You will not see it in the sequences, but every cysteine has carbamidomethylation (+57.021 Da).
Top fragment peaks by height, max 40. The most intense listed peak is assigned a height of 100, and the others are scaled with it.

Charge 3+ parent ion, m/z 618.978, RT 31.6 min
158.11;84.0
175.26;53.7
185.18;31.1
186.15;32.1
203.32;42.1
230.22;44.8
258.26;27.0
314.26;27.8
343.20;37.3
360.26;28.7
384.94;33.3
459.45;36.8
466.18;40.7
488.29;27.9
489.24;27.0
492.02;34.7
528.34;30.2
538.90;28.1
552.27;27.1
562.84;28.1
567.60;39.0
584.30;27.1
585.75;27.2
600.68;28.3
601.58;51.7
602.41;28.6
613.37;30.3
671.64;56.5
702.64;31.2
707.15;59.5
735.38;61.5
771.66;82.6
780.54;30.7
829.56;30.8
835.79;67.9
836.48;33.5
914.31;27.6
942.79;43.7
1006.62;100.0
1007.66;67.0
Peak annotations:
175.26: y1 +R
567.60: y5
735.38: y7 +PA
671.64: y12^2
707.15: y13^2 +A
771.66: y14^2 +E
835.79: y15^2 +Q
186.15: b2 +NA
314.26: b3 +Q
780.54: b7
600.68: b11-H2O^2
552.27: b10-H2O^2 or b10-NH3^2
613.37: precursor-H2O^3
Rank 1: NAQEAHEAIRPAGSTFR
Estimated confidence: high
Monoisotopic mass: 1853.9133 Da
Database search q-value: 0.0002
Protein: DNA topoisomerase 1 (topA, Q9RUL0)
Protein's organism: Deinococcus radiodurans
Neutral mass: 1853.912 Da
Order taken from the database: N1-A2, H6-E7, A8-R10, P11-A12, G13-F16

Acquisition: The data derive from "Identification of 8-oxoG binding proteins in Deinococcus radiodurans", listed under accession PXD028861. Taxonomy: Deinococcus radiodurans R1 = ATCC 13939 = DSM 20539. Sample details: strain: R1 (ATCC 13939); material: whole-cell lysate; genotype: wild type; treatment: 8-oxoG-modified RNA bait; medium: TGY; time: harvested at OD600 0.8; extract: RNA affinity pull-down eluate. Proteolysis: trypsin. Dissociation method: HCD. Expect fragment mass errors of up to 0.5 m/z.